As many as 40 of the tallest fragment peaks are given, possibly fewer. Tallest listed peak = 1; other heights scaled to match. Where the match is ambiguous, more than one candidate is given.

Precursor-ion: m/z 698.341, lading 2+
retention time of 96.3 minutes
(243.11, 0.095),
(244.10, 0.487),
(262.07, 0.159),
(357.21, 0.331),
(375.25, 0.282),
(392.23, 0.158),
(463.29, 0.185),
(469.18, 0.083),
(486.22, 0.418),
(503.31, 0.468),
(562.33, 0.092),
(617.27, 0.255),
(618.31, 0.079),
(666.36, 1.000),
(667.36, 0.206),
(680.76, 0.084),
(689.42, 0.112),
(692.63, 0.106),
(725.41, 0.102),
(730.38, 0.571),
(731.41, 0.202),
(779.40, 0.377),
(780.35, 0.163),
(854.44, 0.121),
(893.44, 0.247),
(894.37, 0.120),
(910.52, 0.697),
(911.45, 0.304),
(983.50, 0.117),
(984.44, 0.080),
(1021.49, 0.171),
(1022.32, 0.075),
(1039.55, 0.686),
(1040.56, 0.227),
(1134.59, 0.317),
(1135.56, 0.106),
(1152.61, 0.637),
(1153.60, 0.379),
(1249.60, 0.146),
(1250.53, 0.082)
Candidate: DQLEMIYQLDK
Chance of being right: 0.99
Modified residues: none
Chemical formula: C61H98N14O21S
Monoisotopic mass: 1394.6752 Da
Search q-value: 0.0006
Species: Prymnesium parvum
Observed mass: 1394.667 Da
Residues the ladder does not order: D1-Q2
Interpreted peaks:
- 244.10: b2
- 262.07: y2
- 357.21: b3
- 375.25: y3
- 469.18: b4-17
- 486.22: b4
- 503.31: y4
- 617.27: b5
- 618.31: b5 isotope
- 666.36: y5
- 667.36: y5 isotope
- 689.42: parent-18^2+
- 730.38: b6
- 731.41: b6 isotope
- 779.40: y6
- 780.35: y6 isotope
- 893.44: b7
- 894.37: b7 isotope
- 910.52: y7
- 911.45: y7 isotope
- 1021.49: b8
- 1022.32: b8 isotope
- 1039.55: y8
- 1040.56: y8 isotope
- 1134.59: b9
- 1152.61: y9
- 1153.60: y9 isotope
- 1249.60: b10
- 1250.53: b10 isotope

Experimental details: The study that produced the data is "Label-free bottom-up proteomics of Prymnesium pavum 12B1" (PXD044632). Sample organism: Prymnesium parvum. Sample conditions: strain: 12B1; material: lyophilized cell pellet; extract: tryptic peptides (urea/SDS lysate). Peptides were produced with trypsin as the protease. Recorded with CID fragmentation (instrument: Orbitrap Fusion). Fragments were measured at unit resolution, so match them within 0.5 m/z.